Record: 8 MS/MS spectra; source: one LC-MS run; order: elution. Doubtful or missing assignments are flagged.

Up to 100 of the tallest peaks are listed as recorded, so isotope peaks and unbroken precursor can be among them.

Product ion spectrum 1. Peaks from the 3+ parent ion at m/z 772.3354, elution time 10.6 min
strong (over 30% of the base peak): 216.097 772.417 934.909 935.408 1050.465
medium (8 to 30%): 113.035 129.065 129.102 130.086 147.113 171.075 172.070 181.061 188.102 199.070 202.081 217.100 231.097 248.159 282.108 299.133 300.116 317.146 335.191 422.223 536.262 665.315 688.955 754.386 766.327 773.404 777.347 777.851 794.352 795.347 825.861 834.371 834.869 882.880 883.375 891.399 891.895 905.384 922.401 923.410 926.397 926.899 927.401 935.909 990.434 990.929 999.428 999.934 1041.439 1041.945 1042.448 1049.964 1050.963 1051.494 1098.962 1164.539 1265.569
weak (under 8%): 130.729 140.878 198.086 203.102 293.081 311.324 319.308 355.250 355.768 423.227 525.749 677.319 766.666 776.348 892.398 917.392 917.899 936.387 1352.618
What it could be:
- TNTESNNSNSTNKQEENSSTK with an M+1 precursor (confident, 99%)
Intensity explained: 77% | Measured neutral mass: 2313.984 Da (M+1 peak)
Peak identities: 129.102 y1-H2O, 130.086 y1-NH3, 147.113 y1, 188.102 a2, 198.086 b2-H2O, 199.070 b2-NH3, 202.081 internal SN, 203.102 y4-NH3^2, 216.097 b2, 217.100 b2 iso1, 231.097 internal TE, 248.159 y2, 299.133 b3-H2O, 300.116 b3-NH3, 317.146 b3, 335.191 y3, 422.223 y4, 423.227 y4 iso1, 525.749 y9^2, 536.262 y5, 665.315 y6, 766.327 precursor-NH3^3, 766.666 precursor-NH3^3 iso1, 776.348 y7-H2O, 777.347 y14^2, 777.851 y14^2 iso1, 794.352 y7, 825.861 y15-NH3^2, 834.371 y15^2, 834.869 y15^2 iso1, 882.880 y16-NH3^2, 883.375 y16-NH3^2 iso1, 891.399 y16^2, 891.895 y16^2 iso1, 892.398 y16^2 iso2, 905.384 y8-NH3, 922.401 y8, 923.410 y8 iso1, 926.397 y17-NH3^2, 926.899 y17-NH3^2 iso1, 927.401 y17-NH3^2 iso2, 934.909 y17^2, 935.408 y17^2 iso1, 935.909 y17^2 iso2, 990.434 y18-H2O^2, 990.929 y18-NH3^2, 999.428 y18^2, 999.934 y18^2 iso1, 1041.439 y19-NH3^2, 1041.945 y19-NH3^2 iso1, 1042.448 y19-NH3^2 iso2, 1049.964 y19^2, 1050.465 y19^2 iso1, 1050.963 y19^2 iso2, 1164.539 y10, 1265.569 y11, 1352.618 y12

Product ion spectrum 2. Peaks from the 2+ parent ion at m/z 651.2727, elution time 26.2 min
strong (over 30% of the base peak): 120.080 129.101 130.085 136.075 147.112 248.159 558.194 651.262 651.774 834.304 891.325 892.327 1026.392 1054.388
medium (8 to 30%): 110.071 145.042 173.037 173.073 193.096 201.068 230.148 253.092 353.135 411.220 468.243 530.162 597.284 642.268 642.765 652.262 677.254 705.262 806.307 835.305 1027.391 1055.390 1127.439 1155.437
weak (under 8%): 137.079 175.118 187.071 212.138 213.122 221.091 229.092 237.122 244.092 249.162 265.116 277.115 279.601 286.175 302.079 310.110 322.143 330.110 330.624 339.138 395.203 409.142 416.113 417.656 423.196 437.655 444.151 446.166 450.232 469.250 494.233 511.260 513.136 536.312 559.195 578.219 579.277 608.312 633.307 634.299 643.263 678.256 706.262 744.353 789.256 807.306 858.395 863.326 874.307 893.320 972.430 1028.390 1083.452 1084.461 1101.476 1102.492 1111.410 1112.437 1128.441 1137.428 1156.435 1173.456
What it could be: not identified
Measured neutral mass: 1300.531 Da

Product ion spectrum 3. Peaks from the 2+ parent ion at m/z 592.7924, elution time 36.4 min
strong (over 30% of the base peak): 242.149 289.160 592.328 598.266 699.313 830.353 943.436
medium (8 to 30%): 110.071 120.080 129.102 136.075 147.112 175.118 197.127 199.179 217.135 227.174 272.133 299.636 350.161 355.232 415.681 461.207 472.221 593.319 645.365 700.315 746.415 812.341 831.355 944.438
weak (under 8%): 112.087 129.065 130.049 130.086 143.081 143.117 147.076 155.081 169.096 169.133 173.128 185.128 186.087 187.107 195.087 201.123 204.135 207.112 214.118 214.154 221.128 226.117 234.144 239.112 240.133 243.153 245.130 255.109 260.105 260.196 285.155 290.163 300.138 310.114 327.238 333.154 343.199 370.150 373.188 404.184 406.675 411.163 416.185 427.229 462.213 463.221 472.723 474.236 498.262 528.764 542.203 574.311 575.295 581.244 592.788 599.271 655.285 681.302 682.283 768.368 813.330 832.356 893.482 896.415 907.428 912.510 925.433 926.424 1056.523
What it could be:
- GAIIMTHGDNR (confident, 99%)
Intensity explained: 73% | Measured neutral mass: 1183.570 Da
Peak identities: 110.071 imm. H, 112.087 imm. R-NH3, 129.065 b2, 175.118 y1, 185.128 internal AI, 195.087 internal HG, 199.179 internal II-CO, 214.154 a3, 217.135 internal IM-CO, 227.174 internal II, 239.112 internal TH, 242.149 b3, 243.153 b3 iso1, 245.130 internal IM, 272.133 y2-NH3, 289.160 y2, 290.163 y2 iso1, 299.636 y5^2, 300.138 y5^2 iso1, 310.114 internal HGD, 327.238 a4, 350.161 y6^2, 355.232 b4, 370.150 internal MTH, 404.184 y3, 406.675 y7-H2O^2, 411.163 internal THGD, 415.681 y7^2, 416.185 y7^2 iso1, 461.207 y4, 462.213 y4 iso1, 472.221 y8^2, 472.723 y8^2 iso1, 528.764 y9^2, 581.244 y5-NH3, 592.788 precursor^2, 598.266 y5, 599.271 y5 iso1, 681.302 y6-H2O, 682.283 y6-NH3, 699.313 y6, 700.315 y6 iso1, 812.341 y7-H2O, 813.330 y7-NH3, 830.353 y7, 831.355 y7 iso1, 832.356 y7 iso2, 925.433 y8-H2O, 943.436 y8, 944.438 y8 iso1, 1056.523 y9

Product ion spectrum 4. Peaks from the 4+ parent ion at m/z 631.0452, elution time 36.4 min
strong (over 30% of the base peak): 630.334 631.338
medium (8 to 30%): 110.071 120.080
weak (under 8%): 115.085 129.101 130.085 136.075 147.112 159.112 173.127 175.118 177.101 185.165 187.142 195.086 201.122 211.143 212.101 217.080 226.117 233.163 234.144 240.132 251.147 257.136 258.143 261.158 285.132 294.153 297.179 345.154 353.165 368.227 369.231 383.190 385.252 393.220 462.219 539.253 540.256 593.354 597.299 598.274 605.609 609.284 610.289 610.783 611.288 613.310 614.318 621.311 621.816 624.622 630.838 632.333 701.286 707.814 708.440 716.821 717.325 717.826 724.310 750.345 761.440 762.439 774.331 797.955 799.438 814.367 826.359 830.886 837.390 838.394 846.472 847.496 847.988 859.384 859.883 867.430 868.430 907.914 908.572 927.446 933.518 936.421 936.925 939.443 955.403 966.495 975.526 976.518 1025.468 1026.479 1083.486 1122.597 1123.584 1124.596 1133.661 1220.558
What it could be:
- IFQGGFGPGLDPDHKEGGN[Deamidated]SYATR (fairly confident, 95%)
Intensity explained: 18% | Measured neutral mass: 2520.152 Da
Peak identities: 110.071 imm. H, 120.080 imm. F, 136.075 imm. Y, 175.118 y1, 212.101 internal GPG, 233.163 a2, 261.158 b2, 383.190 internal PGLD, 597.299 y5, 605.609 y17^3, 610.783 y11^2, 611.288 y11^2 iso1, 624.622 y18^3, 707.814 y13-H2O^2, 716.821 y13^2, 717.325 y13^2 iso1, 717.826 y13^2 iso2, 774.331 y14^2, 826.359 y8, 830.886 y15^2, 859.384 y16^2, 859.883 y16^2 iso1, 907.914 y17^2, 936.421 y18^2, 936.925 y18^2 iso1, 955.403 y9, 1083.486 y10, 1220.558 y11

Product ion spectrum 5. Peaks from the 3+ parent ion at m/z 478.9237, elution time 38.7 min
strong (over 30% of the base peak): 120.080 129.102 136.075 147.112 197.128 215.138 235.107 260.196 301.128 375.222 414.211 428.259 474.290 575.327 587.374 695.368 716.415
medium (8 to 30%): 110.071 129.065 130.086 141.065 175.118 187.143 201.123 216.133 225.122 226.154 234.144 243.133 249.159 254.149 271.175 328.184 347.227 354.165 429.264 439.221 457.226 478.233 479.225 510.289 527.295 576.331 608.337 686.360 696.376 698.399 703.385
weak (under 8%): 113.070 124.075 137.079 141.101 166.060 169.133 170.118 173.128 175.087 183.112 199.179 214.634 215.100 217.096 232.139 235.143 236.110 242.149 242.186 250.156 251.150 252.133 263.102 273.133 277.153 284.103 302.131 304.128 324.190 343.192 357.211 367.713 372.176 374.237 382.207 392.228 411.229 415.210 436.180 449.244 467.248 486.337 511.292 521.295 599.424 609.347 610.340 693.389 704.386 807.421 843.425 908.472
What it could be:
- YHLLT[Dehydrated]ESVYLSK (tentative, 40%)
- YHLLTES[Dehydrated]VYLSK (doubtful, 25%)
- YHLLTE[Dehydrated]SVYLSK (doubtful, 20%)
Measured neutral mass: 1433.749 Da
Peak identities under the best match: 110.071 imm. H, 129.102 y1-H2O, 130.086 y1-NH3, 136.075 imm. Y, 137.079 imm. Y iso1, 147.112 y1, 216.133 y2-H2O, 234.144 y2, 273.133 a2, 301.128 b2, 302.131 b2 iso1, 347.227 y3, 414.211 b3, 510.289 y4, 511.292 y4 iso1, 527.295 b4, 807.421 y7-H2O, 908.472 y8

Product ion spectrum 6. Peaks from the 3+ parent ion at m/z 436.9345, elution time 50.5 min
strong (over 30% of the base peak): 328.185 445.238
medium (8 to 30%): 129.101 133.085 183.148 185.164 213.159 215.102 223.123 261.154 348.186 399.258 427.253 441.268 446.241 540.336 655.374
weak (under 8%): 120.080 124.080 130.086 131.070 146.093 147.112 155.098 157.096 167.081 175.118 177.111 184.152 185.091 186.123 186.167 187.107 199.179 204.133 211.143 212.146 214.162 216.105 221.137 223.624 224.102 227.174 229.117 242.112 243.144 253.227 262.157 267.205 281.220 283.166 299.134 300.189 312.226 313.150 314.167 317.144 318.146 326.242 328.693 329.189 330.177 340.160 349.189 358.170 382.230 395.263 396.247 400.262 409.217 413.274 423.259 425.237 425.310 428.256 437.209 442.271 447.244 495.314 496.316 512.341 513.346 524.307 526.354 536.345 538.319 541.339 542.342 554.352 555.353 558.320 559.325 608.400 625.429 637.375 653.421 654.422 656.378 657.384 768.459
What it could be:
- VIDVLLPIPSGGK with an M+1 precursor (confident, 99%)
Intensity explained: 85% | Measured neutral mass: 1307.782 Da (M+1 peak)
Peak identities: 129.101 y1-H2O, 130.086 y1-NH3, 147.112 y1, 157.096 internal PS-CO, 167.081 internal PS-H2O, 183.148 internal LP-CO, 184.152 internal LP-CO iso1, 185.091 internal PS, 185.164 a2, 186.123 y2-H2O, 186.167 a2 iso1, 187.107 y2-NH3, 199.179 internal LL-CO, 204.133 y2, 211.143 internal LP, 212.146 internal LP iso1, 213.159 b2, 214.162 b2 iso1, 215.102 internal DV, 216.105 internal DV iso1, 223.123 y5^2, 223.624 y5^2 iso1, 224.102 internal PSG-H2O, 227.174 internal LL, 229.117 internal ID, 242.112 internal PSG, 243.144 y3-H2O, 261.154 y3, 262.157 y3 iso1, 299.134 internal PSGG, 300.189 a3, 326.242 internal VLL, 328.185 b3, 329.189 b3 iso1, 330.177 y4-H2O, 348.186 y4, 349.189 y4 iso1, 399.258 a4, 400.262 a4 iso1, 427.253 b4, 428.256 b4 iso1, 441.268 internal IDVL, 442.271 internal IDVL iso1, 445.238 y5, 446.241 y5 iso1, 447.244 y5 iso2, 512.341 a5, 513.346 a5 iso1, 540.336 b5, 541.339 b5 iso1, 542.342 b5 iso2, 558.320 y6, 559.325 y6 iso1, 625.429 a6, 653.421 b6, 654.422 b6 iso1, 655.374 y7, 656.378 y7 iso1, 657.384 y7 iso2, 768.459 y8

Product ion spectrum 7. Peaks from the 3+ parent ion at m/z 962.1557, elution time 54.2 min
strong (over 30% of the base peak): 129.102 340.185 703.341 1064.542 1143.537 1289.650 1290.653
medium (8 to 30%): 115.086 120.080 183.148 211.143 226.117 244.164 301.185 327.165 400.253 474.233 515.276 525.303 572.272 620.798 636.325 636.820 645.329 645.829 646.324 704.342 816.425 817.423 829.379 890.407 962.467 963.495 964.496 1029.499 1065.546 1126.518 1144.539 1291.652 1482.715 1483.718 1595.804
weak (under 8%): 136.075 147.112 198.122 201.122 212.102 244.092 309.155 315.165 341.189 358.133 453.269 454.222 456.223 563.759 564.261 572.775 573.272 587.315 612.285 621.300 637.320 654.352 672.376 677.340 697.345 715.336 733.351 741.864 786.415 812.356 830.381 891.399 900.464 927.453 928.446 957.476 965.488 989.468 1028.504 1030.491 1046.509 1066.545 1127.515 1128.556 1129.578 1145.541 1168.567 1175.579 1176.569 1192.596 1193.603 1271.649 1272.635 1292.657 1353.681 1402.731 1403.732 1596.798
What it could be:
- N[Deamidated]AKPIFNNENPLEIPQTFIGMDVGPK (fairly confident, 95%)
Intensity explained: 83% | Measured neutral mass: 2883.445 Da
Peak identities: 120.080 imm. F, 129.102 y1-H2O, 147.112 y1, 183.148 internal PI-CO, 198.122 internal PQ-CO, 211.143 internal PI, 212.102 internal NP, 226.117 internal PQ, 244.092 internal NE, 244.164 y2, 301.185 y3, 309.155 internal PQT-H2O, 315.165 b3, 327.165 internal PQT, 340.185 internal PLE, 341.189 internal PLE iso1, 358.133 internal NNE, 400.253 y4, 453.269 internal PLEI, 474.233 internal PQTF, 515.276 y5, 525.303 b5, 563.759 b10-NH3^2, 564.261 b10-NH3^2 iso1, 572.272 b10^2, 572.775 b10^2 iso1, 573.272 b10^2 iso2, 587.315 internal PQTFI, 612.285 b11-NH3^2, 620.798 b11^2, 621.300 b11^2 iso1, 636.325 y12-H2O^2, 636.820 y12-NH3^2, 637.320 y12-NH3^2 iso1, 645.329 y12^2, 645.829 y12^2 iso1, 654.352 b6-H2O, 672.376 b6, 677.340 b12^2, 703.341 y7, 704.342 y7 iso1, 715.336 internal PIFNNE, 733.351 b13-NH3^2, 741.864 b13^2, 786.415 b7, 816.425 y8, 817.423 y8 iso1, 1029.499 b9, 1064.542 y10, 1065.546 y10 iso1, 1066.545 y10 iso2, 1126.518 b10-NH3, 1127.515 b10-NH3 iso1, 1143.537 b10, 1144.539 b10 iso1, 1145.541 b10 iso2, 1175.579 y11-NH3, 1192.596 y11, 1193.603 y11 iso1, 1271.649 y12-H2O, 1272.635 y12-NH3, 1289.650 y12, 1290.653 y12 iso1, 1291.652 y12 iso2, 1292.657 y12 iso3, 1353.681 b12, 1402.731 y13, 1403.732 y13 iso1, 1482.715 b13, 1483.718 b13 iso1, 1595.804 b14, 1596.798 b14 iso1

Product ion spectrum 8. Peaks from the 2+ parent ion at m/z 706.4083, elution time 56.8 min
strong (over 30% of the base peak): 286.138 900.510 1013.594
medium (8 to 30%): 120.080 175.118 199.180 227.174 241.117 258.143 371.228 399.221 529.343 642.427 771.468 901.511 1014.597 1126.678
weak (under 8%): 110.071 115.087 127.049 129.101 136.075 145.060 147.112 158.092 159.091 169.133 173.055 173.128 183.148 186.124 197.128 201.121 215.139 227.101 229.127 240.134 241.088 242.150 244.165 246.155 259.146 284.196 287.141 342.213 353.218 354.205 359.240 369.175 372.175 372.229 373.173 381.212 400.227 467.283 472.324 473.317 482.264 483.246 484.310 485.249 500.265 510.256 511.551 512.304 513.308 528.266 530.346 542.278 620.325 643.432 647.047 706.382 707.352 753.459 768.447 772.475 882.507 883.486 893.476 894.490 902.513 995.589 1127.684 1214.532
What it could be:
- N[Deamidated]GLLIEELGLLAR (confident, 98%)
Intensity explained: 83% | Measured neutral mass: 1410.802 Da
Peak identities: 145.060 a2, 158.092 y1-NH3, 173.055 b2, 175.118 y1, 199.180 internal LL-CO, 227.174 internal LL, 229.127 y2-NH3, 246.155 y2, 258.143 a3, 259.146 a3 iso1, 284.196 internal GLL, 286.138 b3, 287.141 b3 iso1, 342.213 y3-NH3, 359.240 y3, 371.228 a4, 372.175 internal IEE, 372.229 a4 iso1, 381.212 b4-H2O, 399.221 b4, 400.227 b4 iso1, 472.324 y4, 484.310 a5, 512.304 b5, 513.308 b5 iso1, 529.343 y5, 530.346 y5 iso1, 642.427 y6, 643.432 y6 iso1, 753.459 y7-H2O, 771.468 y7, 772.475 y7 iso1, 882.507 y8-H2O, 900.510 y8, 901.511 y8 iso1, 902.513 y8 iso2, 995.589 y9-H2O, 1013.594 y9, 1014.597 y9 iso1, 1126.678 y10, 1127.684 y10 iso1

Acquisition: Digestion of the proteins employed trypsin. Run on Orbitrap Exploris 480, fragmented with HCD.